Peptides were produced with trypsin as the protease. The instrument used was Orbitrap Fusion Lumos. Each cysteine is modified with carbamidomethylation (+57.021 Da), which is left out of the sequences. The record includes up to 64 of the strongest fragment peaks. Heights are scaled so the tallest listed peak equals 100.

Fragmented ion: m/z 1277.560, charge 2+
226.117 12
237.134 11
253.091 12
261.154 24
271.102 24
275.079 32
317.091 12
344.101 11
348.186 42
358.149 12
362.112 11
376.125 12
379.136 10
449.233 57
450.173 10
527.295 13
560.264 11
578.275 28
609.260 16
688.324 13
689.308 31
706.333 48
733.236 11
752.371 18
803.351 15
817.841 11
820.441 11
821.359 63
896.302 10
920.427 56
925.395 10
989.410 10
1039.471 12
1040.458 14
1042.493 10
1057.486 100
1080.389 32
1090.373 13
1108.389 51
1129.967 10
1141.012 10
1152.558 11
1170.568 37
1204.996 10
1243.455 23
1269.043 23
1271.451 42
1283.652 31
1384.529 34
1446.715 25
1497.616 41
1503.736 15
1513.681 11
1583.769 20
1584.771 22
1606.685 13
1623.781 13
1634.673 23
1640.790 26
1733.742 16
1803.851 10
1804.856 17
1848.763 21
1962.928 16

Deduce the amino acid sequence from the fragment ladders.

The precursor appears at m/z 1277.560 with charge 2+; its neutral mass is 2553.105 Da.

From a start of water plus a proton (19.018), the y ions read from the C-terminal end:
y2 261.154: +242.136 = a gap (could be E + L/I, or K + N, in either order)
y3 348.186: +87.032 = S
y4 449.233: +101.047 = T
y5 578.275: +129.042 = E
y6 706.333: +128.058 = Q
y7 821.359: +115.026 = D
y8 920.427: +99.068 = V
y9 1057.486: +137.059 = H
y10 1170.568: +113.082 = L/I
y11 1283.652: +113.084 = L/I
y12 1446.715: +163.063 = Y
y13 1583.769: +137.054 = H
y14 1640.790: +57.021 = G
y15 1803.851: +163.061 = Y
The whole peptide (MH+) lies 750.26 above the last y ion, matching an open gap

b ladder, read from the N-terminal end, beginning with a proton (1.007):
b ion 275.079: +274.072 = a gap (could be C(+57.02) + N, in either order)
b ion 362.112: +87.033 = S
b ion 1108.389: +746.277 = an open gap
b ion 1271.451: +163.062 = Y
b ion 1384.529: +113.078 = L/I
b ion 1497.616: +113.087 = L/I
b ion 1634.673: +137.057 = H
b ion 1733.742: +99.069 = V
b ion 1848.763: +115.021 = D

b 362.112 plus y 1803.851 differs from the neutral mass plus two protons by 389.16 = an open gap

Result: <274.072>S<389.16>YGHYLLHVDQETS<242.136>, incomplete where a mass is shown. L is written for L/I.

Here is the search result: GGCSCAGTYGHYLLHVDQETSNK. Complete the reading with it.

274.072 Da is GGC(cam), whose residues add up to 274.074.
389.16 Da is C(cam)AGT, whose residues add up to 389.137.
242.136 Da is NK, whose residues add up to 242.138.
Total: 2553.101 Da calculated, 2553.105 Da from the precursor.

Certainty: 90%
Assigned peaks: 261.15 y2, 348.19 y3, 449.23 y4, 578.28 y5, 706.33 y6, 821.36 y7, 920.43 y8, 1057.49 y9, 1170.57 y10, 1283.65 y11, 1446.72 y12, 1583.77 y13, 1640.79 y14, 1803.85 y15, 275.08 b3, 362.11 b4, 1108.39 b11, 1271.45 b12, 1384.53 b13, 1497.62 b14, 1634.67 b15, 817.84 b15²⁺, 1733.74 b16, 1848.76 b17, 560.26 y5-H2O, 688.32 y6-H2O, 689.31 y6-NH3, 803.35 y7-H2O, 1039.47 y9-H2O, 1040.46 y9-NH3, 1152.56 y10-H2O, 1623.78 y14-NH3, 344.10 b4-H2O, 733.24 b8-H2O, 896.30 b9-H2O, 1090.37 b11-H2O, 1080.39 a11, 1243.46 a12, 1606.69 a15, 1269.04 prec-NH3²⁺, 237.13 int HV, 358.15 int YGH, 376.13 int SCAG, 527.30 int HYLL, 1584.77 y13 M+1, 1804.86 y15 M+1